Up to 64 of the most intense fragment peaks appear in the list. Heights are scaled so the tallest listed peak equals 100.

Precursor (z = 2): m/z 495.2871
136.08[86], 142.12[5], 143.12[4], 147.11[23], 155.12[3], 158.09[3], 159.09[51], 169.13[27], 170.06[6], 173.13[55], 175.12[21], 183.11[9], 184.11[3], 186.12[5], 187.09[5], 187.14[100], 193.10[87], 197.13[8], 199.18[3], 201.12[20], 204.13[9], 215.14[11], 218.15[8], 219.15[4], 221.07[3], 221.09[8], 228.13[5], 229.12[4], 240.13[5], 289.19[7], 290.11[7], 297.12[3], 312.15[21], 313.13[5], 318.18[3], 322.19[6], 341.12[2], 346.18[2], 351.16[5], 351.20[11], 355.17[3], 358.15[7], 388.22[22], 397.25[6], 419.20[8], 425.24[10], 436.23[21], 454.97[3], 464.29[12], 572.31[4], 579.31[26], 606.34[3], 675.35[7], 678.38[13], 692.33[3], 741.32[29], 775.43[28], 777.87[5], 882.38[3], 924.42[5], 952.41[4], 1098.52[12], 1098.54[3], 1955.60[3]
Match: TIPVDLFGK, 99%
Theoretical neutral mass: 988.5593 Da | Stretches of unproven order: T1-I2
Explained peaks:
147.11: y1
186.12: y2-18
187.14: a2
197.13: b2-18
204.13: y2
215.14: b2
312.15: internal PVD
318.18: internal LFG
351.20: y3
388.22: y7(2+)
425.24: internal IPVD
464.29: y4
572.31: internal PVDLF
579.31: y5
678.38: y6
775.43: y7

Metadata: Organism(s): Priestia megaterium NBRC 15308 = ATCC 14581. Protein digestion was performed with trypsin. Acquired on Q Exactive.